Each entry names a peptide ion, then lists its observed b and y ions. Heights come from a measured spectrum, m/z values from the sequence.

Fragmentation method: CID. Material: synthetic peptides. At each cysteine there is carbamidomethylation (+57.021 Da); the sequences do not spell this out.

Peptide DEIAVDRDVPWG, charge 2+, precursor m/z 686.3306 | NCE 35
• 245.077 ... 8 b2
• 262.119 ... 4 y2
• 358.161 ... 3 b3
• 359.171 ... 78 y3
• 365.188 ... 1 y6(2+)
• 429.198 ... 4 b4
• 458.240 ... 3 y4
• 472.235 ... 1 y8(2+)
• 507.754 ... 4 y9(2+)
• 528.266 ... 4 b5
• 555.775 ... 4 b10(2+)
• 564.296 ... 6 y10(2+)
• 573.267 ... 3 y5
• 643.293 ... 4 b6
• 648.815 ... 31 b11(2+)
• 844.395 ... 5 y7
• 914.421 ... 1 b8
• 943.463 ... 2 y8
• 1013.490 ... 100 b9
• 1014.500 ... 44 y9
• 1127.584 ... 2 y10

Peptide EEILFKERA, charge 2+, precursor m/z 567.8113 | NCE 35
• 246.156 ... 10 y2
• 252.150 ... 1 y4(2+)
• 259.092 ... 23 b2
• 325.685 ... 20 y5(2+)
• 372.177 ... 18 b3
• 375.199 ... 24 y3
• 382.227 ... 20 y6(2+)
• 438.769 ... 98 y7(2+)
• 445.237 ... 1 b7(2+)
• 485.261 ... 7 b4
• 503.290 ... 79 y8(2+)
• 503.294 ... 79 y4
• 523.287 ... 52 b8(2+)
• 632.329 ... 3 b5
• 650.362 ... 100 y5
• 760.424 ... 1 b6
• 763.446 ... 57 y6
• 876.530 ... 16 y7
• 889.467 ... 3 b7
• 1005.573 ... 1 y8
• 1045.568 ... 1 b8

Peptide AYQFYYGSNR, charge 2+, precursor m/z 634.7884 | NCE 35
• 235.108 ... 12 b2
• 289.162 ... 8 y2
• 298.643 ... 1 y5(2+)
• 363.166 ... 31 b3
• 376.194 ... 19 y3
• 380.175 ... 1 y6(2+)
• 433.215 ... 83 y4
• 453.709 ... 1 y7(2+)
• 510.235 ... 34 b4
• 517.738 ... 83 y8(2+)
• 596.279 ... 100 y5
• 599.270 ... 7 y9(2+)
• 673.298 ... 53 b5
• 759.342 ... 70 y6
• 836.361 ... 52 b6
• 893.383 ... 13 b7
• 906.410 ... 100 y7
• 980.415 ... 8 b8
• 1034.469 ... 22 y8
• 1094.458 ... 4 b9
• 1197.532 ... 1 y9

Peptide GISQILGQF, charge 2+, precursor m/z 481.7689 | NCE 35
• 166.086 ... 21 y1
• 171.113 ... 2 b2
• 258.145 ... 4 b3
• 294.145 ... 2 y2
• 351.166 ... 31 y3
• 386.203 ... 12 b4
• 464.250 ... 100 y4
• 499.287 ... 30 b5
• 577.334 ... 25 y5
• 612.372 ... 45 b6
• 669.393 ... 3 b7
• 705.393 ... 3 y6
• 792.425 ... 1 y7
• 797.452 ... 20 b8

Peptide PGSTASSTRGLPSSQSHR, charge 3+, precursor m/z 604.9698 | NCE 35
• 175.119 ... 2 y1
• 200.109 ... 1 y3(2+)
• 242.114 ... 8 b3
• 264.138 ... 1 y4(2+)
• 312.178 ... 2 y2
• 343.161 ... 4 b4
• 351.170 ... 1 y6(2+)
• 399.696 ... 36 y7(2+)
• 414.198 ... 7 b5
• 423.209 ... 6 b9(2+)
• 451.720 ... 3 b10(2+)
• 456.238 ... 3 y8(2+)
• 484.749 ... 4 y9(2+)
• 501.230 ... 5 b6
• 508.262 ... 36 b11(2+)
• 527.268 ... 4 y4
• 556.788 ... 11 b12(2+)
• 588.262 ... 17 b7
• 600.304 ... 2 b13(2+)
• 613.323 ... 5 y11(2+)
• 614.300 ... 9 y5
• 643.820 ... 3 b14(2+)
• 656.839 ... 26 y12(2+)
• 689.310 ... 1 b8
• 700.355 ... 94 y13(2+)
• 701.333 ... 35 y6
• 707.850 ... 3 b15(2+)
• 735.874 ... 78 y14(2+)
• 751.366 ... 3 b16(2+)
• 786.398 ... 47 y15(2+)
• 798.385 ... 62 y7
• 819.895 ... 10 b17(2+)
• 829.914 ... 91 y16(2+)
• 845.411 ... 2 b9
• 858.425 ... 100 y17(2+)
• 902.433 ... 1 b10
• 911.469 ... 1 y8
• 968.491 ... 6 y9
• 1015.517 ... 16 b11
• 1112.569 ... 1 b12
• 1124.592 ... 1 y10
• 1199.601 ... 1 b13
• 1225.640 ... 1 y11
• 1399.704 ... 1 y13
• 1501.724 ... 1 b16